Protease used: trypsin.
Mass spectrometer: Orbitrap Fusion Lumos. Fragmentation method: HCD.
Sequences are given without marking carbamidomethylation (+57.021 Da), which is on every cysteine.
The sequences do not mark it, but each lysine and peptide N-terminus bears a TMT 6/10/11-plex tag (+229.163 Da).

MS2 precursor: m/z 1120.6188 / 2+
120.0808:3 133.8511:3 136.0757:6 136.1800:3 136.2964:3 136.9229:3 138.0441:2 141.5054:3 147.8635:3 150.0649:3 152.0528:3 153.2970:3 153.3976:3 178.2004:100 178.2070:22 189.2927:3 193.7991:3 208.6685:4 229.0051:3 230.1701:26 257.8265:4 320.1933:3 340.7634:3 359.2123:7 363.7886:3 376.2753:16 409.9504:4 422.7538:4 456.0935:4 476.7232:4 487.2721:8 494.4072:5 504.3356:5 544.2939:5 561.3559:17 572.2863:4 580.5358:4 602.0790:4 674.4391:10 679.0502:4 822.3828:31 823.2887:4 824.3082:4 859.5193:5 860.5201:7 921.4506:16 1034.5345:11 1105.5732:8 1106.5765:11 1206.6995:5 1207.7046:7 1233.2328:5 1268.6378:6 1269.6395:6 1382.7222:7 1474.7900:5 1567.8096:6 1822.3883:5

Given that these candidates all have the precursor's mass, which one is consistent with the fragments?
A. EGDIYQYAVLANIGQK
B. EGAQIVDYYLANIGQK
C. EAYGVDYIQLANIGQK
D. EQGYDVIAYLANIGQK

The answer is D, EQGYDVIAYLANIGQK. Matched b and y ions stand at 7 for A, 9 for B, 7 for C and 14 for D.

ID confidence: very strong
Marked peaks: 136.0757: immonium Y, 230.1701: whole tag, 359.2123: b1, 376.2753: y1, 487.2721: b2, 504.3356: y2, 544.2939: b3, 561.3559: y3, 674.4391: y4, 822.3828: b5, 859.5193: y6, 921.4506: b6, 1034.5345: b7, 1105.5732: b8, 1106.5765: b8 isotope, 1206.6995: y9, 1268.6378: b9, 1269.6395: b9 isotope